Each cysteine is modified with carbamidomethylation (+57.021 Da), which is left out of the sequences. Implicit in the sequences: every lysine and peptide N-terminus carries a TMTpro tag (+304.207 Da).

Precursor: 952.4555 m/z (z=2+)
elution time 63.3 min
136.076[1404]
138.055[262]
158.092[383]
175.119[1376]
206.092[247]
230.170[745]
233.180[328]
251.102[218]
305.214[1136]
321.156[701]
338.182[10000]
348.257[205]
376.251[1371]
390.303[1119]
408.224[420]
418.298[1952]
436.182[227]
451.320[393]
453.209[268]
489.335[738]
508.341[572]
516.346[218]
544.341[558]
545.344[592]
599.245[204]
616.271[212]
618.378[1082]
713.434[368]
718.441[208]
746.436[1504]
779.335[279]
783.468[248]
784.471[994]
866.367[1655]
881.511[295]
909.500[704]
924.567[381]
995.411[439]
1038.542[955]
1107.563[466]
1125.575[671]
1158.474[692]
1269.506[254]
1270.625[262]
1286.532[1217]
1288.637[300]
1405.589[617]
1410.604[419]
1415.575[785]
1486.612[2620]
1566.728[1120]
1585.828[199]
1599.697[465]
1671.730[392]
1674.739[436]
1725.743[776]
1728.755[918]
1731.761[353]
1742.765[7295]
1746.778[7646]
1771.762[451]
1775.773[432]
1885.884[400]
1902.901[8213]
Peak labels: y(1) at 175.119; y(2) at 338.182; y(3) at 453.209; y(4) at 616.271; y(5) at 779.335; y(6) at 866.367; y(7) at 995.411; y(8) at 1158.474; y(9) at 1286.532; y(10) at 1415.575; y(11) at 1486.612; b(1) at 418.298; b(2) at 489.335; b(3) at 618.378; b(4) at 746.436; b(5) at 909.500; b(6) at 1038.542; b(7) at 1125.575; b(8) at 1288.637; b(10) at 1566.728; y(1)-NH3 at 158.092; y(2)-NH3 at 321.156; y(3)-NH3 at 436.182; y(4)-NH3 at 599.245; y(9)-NH3 at 1269.506; b(7)-H2O at 1107.563; b(8)-H2O at 1270.625; a(1) at 390.303; a(4) at 718.441; internal SY at 251.102; immonium Y at 136.076; intact tag at 305.214
Best match: IAEQYESYYDYR (very strong)
Modified residues: only the fixed ones | Elemental formula: C81[13C]7H123N17[15N]2O28 | Monoisotopic mass: 1902.8960 Da | Bond coverage: 11 of 11 | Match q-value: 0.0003 | From protein: Dedicator of cytokinesis protein 4 (Dock4, A0A8I5ZNR8) | Location: 1288-1299 | Protein's organism: Rattus norvegicus | Observed mass: 1902.896 Da | Residues the ladder does not order: none

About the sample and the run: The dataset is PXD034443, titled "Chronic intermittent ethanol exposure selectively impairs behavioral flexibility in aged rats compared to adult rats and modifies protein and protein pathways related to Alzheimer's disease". The sample under study is from Rattus norvegicus. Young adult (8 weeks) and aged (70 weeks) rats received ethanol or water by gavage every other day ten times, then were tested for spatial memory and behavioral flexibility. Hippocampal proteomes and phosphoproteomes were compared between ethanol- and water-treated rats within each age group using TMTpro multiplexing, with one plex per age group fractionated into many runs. The digesting enzyme was trypsin. MS instrument: Q Exactive HF.